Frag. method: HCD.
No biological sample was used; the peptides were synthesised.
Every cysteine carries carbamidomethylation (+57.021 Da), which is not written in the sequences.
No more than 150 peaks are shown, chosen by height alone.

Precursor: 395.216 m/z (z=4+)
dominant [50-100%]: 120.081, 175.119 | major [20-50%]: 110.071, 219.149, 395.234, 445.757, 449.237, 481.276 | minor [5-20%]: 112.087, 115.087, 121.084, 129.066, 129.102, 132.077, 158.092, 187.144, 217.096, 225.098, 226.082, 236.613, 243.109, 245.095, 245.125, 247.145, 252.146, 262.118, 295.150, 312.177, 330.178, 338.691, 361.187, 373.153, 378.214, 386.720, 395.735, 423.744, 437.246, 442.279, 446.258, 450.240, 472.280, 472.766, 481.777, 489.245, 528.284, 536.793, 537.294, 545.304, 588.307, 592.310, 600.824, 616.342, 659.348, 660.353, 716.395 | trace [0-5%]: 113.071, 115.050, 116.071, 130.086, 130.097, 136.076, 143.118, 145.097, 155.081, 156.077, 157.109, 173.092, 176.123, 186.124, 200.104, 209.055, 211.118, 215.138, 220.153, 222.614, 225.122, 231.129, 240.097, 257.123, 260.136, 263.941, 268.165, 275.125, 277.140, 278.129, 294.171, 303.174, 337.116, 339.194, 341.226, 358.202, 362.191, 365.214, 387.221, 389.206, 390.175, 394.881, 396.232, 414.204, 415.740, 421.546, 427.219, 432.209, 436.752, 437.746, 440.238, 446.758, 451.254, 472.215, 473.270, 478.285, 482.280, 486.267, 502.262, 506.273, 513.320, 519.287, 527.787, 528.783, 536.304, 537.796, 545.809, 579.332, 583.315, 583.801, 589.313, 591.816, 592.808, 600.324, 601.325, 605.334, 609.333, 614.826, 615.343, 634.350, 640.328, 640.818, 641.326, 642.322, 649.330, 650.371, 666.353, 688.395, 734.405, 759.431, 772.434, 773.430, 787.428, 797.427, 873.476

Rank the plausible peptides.
VFNQQATLARHHR - 99%

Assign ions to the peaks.
  110.071 imm. H
  112.087 imm. R-NH3
  120.081 imm. F
  121.084 imm. F isotope
  145.097 internal-AT-CO
  155.081 internal-AT-H2O
  157.109 y1-H2O
  158.092 y1-NH3
  173.092 internal-AT
  175.119 y1
  176.123 y1 isotope
  187.144 internal-TL-CO
  200.104 internal-QA
  215.138 internal-TL
  219.149 a2
  220.153 a2 isotope
  225.122 y3^2+
  243.109 internal-NQ
  247.145 b2
  257.123 internal-QQ
  262.118 internal-FN
  275.125 internal-HH
  295.150 y2-NH3
  303.174 y4^2+
  312.177 y2
  330.178 y5-NH3^2+
  338.691 y5^2+
  339.194 y5^2+ isotope
  361.187 b3
  362.191 b3 isotope
  386.720 y6-NH3^2+
  387.221 y6-NH3^2+ isotope
  390.175 internal-FNQ
  432.209 y3-NH3
  436.752 y7-H2O^2+
  437.246 y7-NH3^2+
  437.746 y7-NH3^2+ isotope
  442.279 internal-TLAR
  445.757 y7^2+
  446.258 y7^2+ isotope
  446.758 y7^2+ 2nd isotope
  449.237 y3
  450.240 y3 isotope
  472.215 b4-NH3
  472.766 y8-NH3^2+
  473.270 y8-NH3^2+ isotope
  478.285 internal-LARH
  481.276 y8^2+
  481.777 y8^2+ isotope
  482.280 y8^2+ 2nd isotope
  489.245 b4
  502.262 internal-ARHH
  536.304 y9-H2O^2+
  536.793 y9-NH3^2+
  537.294 y9-NH3^2+ isotope
  537.796 y9-NH3^2+ 2nd isotope
  545.304 y9^2+
  545.809 y9^2+ isotope
  588.307 y4-NH3
  589.313 y4-NH3 isotope
  600.324 y10-H2O^2+
  600.824 y10-NH3^2+
  601.325 y10-NH3^2+ isotope
  605.334 y4
  609.333 y10^2+
  659.348 y5-NH3
  660.353 y5-NH3 isotope
  666.353 y11^2+
  772.434 y6-NH3
  773.430 y6-NH3 isotope
  873.476 y7-NH3

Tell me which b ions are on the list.
b2, b3 and b4.